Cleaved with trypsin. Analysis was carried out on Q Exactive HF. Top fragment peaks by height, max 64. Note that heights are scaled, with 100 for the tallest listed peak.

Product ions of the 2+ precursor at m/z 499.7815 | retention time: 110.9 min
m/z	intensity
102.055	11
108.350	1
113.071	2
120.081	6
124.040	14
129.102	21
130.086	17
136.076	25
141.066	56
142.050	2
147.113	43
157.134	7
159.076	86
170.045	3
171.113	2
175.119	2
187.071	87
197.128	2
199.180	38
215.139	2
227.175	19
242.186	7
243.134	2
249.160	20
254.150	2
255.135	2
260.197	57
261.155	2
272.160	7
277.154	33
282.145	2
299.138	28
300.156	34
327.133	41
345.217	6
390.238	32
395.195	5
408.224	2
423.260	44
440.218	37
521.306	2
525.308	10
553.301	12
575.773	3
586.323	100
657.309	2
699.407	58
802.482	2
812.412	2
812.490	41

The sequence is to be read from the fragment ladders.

With m/z 499.7815 and charge 2+, the precursor has a neutral mass of 997.548 Da.

Series: y; read from: C-terminus; start: water plus a proton (19.018):
y1 147.113: +128.095 = K
y2 260.197: +113.084 = L/I
y3 423.260: +163.063 = Y
y4 586.323: +163.063 = Y
y5 699.407: +113.084 = L/I
y6 812.490: +113.083 = L/I
The gap from the last y ion to the whole peptide (MH+) is 186.07, which corresponds to a gap that may be W, or A + D, or E + G (this step gives no order)

b fragments, read from the N-terminus, starting with one proton (1.007):
b(n) 187.071: +186.064 = a gap that may be W, or A + D, or E + G (this step gives no order)
b(n) 300.156: +113.085 = L/I

So far the sequence reads (186.064 Da)LLYYLK, with masses in place of the unread parts. L stands for leucine or isoleucine, which have the same mass.

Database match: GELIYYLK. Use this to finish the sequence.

GE weighs 186.064, for the gap of 186.064.
Its calculated mass is 997.548 Da, and the precursor gives 997.548.

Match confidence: 0.99
Fragment matches: 102.055 (immonium E); 129.102 (y1-H2O); 130.086 (y1-NH3); 136.076 (immonium Y); 147.113 (y1); 159.076 (a2); 187.071 (b2); 199.180 (int(LI-CO)); 215.139 (int(EL-CO)); 227.175 (int(LI)); 242.186 (y2-H2O); 243.134 (int(EL)); 249.160 (int(IY-CO)); 260.197 (y2); 272.160 (a3); 277.154 (int(IY)); 282.145 (b3-H2O); 299.138 (int(YY-CO)); 300.156 (b3); 327.133 (int(YY)); 390.238 (int(LIY)); 423.260 (y3); 440.218 (int(IYY)); 553.301 (int(LIYY)); 586.323 (y4); 699.407 (y5); 812.490 (y6)